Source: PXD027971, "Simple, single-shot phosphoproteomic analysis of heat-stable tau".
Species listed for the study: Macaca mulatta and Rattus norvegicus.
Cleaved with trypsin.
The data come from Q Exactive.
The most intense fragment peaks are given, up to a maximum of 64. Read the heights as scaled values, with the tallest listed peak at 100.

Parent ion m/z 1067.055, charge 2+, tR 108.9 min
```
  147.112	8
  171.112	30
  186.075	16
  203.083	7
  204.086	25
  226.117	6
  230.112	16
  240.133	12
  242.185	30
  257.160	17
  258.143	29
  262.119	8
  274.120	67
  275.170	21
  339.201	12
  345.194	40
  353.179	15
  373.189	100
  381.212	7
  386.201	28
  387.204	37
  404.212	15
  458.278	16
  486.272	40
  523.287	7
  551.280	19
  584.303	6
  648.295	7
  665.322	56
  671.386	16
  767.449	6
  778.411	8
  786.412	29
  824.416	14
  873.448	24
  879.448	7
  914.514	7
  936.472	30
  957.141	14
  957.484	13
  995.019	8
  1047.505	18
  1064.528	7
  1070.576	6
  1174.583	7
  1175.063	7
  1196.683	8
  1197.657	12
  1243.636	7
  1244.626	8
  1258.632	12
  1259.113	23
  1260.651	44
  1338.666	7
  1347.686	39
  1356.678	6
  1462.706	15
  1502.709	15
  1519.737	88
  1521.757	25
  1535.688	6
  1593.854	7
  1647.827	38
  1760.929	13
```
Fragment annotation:
y1 +K	147.112
y2 +Q	275.170
y3 +E	404.212
y4 +F	551.280
y5 +N	665.322
y6 +I	778.411
y7 +T	879.448
y8 +G	936.472
y9 +Q	1064.528
y11 +PV	1260.651
y12 +S	1347.686
y13 +D	1462.706
y14 +G	1519.737
y15 +K	1647.827
y15 2+	824.416
b2 +AV	171.112
b3 +C	274.120
b4 +V	373.189
b5 +L	486.272
b7 +KG	671.386
b8 +D	786.412
b9 +S	873.448
y2-H2O	257.160
y2-NH3	258.143
y3-H2O	386.201
y5-NH3	648.295
y9-NH3	1047.505
y11-NH3	1243.636
y14-NH3	1502.709
b14-NH3	1338.666
a4	345.194
a5	458.278
internal VC	203.083
internal LK	242.185
internal NF	262.119
Likeliest peptide: AVCVLKGDSPVQGTINFEQK
Confidence: 0.99
Other candidates: n/a
Mods: none
Theoretical neutral mass: 2132.0936 Da
Intensity explained: 73%
Bond coverage: 17 of 19
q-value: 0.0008
Source protein: Superoxide dismutase [Cu-Zn] (SOD1, Q8HXQ0)
Protein positions: 5-24
Organism: Macaca mulatta
Neutral mass: 2132.095 Da
Order taken from the database: A1-V2, P10-V11